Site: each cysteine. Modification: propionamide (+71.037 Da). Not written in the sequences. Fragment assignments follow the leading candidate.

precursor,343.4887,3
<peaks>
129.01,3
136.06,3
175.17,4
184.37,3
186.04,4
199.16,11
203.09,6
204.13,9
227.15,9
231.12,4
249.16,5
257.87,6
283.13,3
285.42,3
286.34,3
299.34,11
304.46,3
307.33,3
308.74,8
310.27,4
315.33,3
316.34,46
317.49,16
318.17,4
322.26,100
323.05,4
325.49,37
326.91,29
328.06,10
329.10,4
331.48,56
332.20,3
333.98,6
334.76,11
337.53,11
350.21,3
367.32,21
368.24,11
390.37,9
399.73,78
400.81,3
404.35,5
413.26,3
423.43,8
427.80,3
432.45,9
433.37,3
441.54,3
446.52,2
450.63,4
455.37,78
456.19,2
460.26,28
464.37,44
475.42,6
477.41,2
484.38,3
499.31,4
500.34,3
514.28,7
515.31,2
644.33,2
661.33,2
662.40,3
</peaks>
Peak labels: 204.13 = y2 +GK, 367.32 = y3 +Y, 514.28 = y4 +F, 661.33 = y5 +M[Oxidation], 399.73 = y6(2+) +H, 464.37 = y7(2+) +E, 231.12 = b2 +TE, 662.40 = b5 +HM[Oxidation]F, 331.48 = y5(2+) or b5(2+), 337.53 = precursor-18(3+), 136.06 = Y immonium
Candidate peptides:
- TEHM[Oxidation]FYGK (near certain, 99%)
PTMs: oxidation on M4
Chemical formula: C46H65N11O14S
Monoisotopic mass: 1027.4433 Da
Precursor mass error: +0.9 ppm
Share of listed intensity explained: 30%
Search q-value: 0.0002
Observed mass: 1027.444 Da
Order not shown by the fragments: G7-K8

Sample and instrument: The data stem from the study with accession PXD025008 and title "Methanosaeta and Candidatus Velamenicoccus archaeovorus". Conditions of this sample: run type: fraction series; organism: Methanosaeta and Candidatus Velamenicoccus archaeovorus (enrichment culture); material: cells; medium: methanogenic medium with limonene as carbon source; extract: 10 000 S pellet (10kS cells); fraction: gel slice 02. Protease: trypsin. How were the spectra acquired? On LTQ Orbitrap Velos, using CID. Low-resolution MS/MS; allow 0.5 m/z on fragment masses.